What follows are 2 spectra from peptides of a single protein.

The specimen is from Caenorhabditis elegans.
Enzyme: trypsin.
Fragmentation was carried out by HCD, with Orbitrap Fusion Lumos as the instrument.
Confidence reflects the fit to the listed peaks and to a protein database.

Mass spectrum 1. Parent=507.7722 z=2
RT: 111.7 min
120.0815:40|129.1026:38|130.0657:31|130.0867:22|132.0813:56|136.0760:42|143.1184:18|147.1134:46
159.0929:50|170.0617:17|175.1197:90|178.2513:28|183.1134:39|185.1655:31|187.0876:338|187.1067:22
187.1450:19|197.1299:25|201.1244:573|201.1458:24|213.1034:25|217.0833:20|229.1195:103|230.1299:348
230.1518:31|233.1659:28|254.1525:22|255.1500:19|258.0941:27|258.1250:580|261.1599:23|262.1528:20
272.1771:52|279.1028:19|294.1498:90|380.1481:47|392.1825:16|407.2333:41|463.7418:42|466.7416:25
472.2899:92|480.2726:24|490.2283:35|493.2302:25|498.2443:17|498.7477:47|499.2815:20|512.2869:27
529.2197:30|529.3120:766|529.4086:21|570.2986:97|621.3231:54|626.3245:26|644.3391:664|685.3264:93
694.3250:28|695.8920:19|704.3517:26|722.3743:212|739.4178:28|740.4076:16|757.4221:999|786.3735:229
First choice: AWLDGPLSR
Chance of being right: 99%
Fragment ions:
* 159.09 = immonium W
* 175.12 = y1
* 183.11 = int(LS-18)
* 201.12 = int(LS)
* 229.12 = int(LD)
* 230.13 = a2
* 258.13 = b2
* 262.15 = y2
* 463.74 = y8-17(2+)
* 472.29 = y4
* 512.29 = y5-17
* 529.31 = y5
* 626.32 = y6-18
* 644.34 = y6
* 739.42 = y7-18
* 757.42 = y7

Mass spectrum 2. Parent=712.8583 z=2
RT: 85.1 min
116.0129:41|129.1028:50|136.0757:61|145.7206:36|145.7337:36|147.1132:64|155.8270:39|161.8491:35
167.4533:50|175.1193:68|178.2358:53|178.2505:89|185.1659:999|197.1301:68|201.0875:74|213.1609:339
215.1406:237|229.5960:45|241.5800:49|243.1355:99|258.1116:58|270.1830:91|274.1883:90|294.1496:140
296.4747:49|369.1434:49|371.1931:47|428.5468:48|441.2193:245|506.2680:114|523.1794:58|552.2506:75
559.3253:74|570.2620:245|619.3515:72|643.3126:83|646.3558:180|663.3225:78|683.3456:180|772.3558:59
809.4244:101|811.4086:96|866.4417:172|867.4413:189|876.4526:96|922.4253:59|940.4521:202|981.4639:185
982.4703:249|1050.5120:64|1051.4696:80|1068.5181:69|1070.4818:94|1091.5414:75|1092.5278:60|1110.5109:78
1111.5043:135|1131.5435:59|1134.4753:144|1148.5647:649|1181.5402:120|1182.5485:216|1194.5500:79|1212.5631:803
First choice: VIGSQEQLEFM[Oxidation]K
Chance of being right: 99%
Fragment ions:
* 129.10 = y1-18
* 147.11 = y1
* 185.17 = a2
* 213.16 = b2
* 258.11 = int(QE)
* 270.18 = b3
* 294.15 = y2
* 371.19 = int(EQL)
* 441.22 = y3
* 552.25 = y4-18
* 570.26 = y4
* 619.35 = y5-64
* 663.32 = y11(2+)
* 683.35 = y5
* 811.41 = y6
* 876.45 = y7-64
* 940.45 = y7
* 1068.52 = y8
* 1091.54 = y9-64
* 1148.56 = y10-64
* 1194.55 = y10-18
* 1212.56 = y10
Likely co-fragmented peptide: ELAEDGYSGVEVR (2+), giving y1 175.12, b2 243.14, y2 274.19, y5 559.33, y6 646.36, y7 809.42, y8 866.44, y9 981.46, y10 1110.51

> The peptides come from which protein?
Acetyl-CoA carboxylase (pod-2, H2L0M0).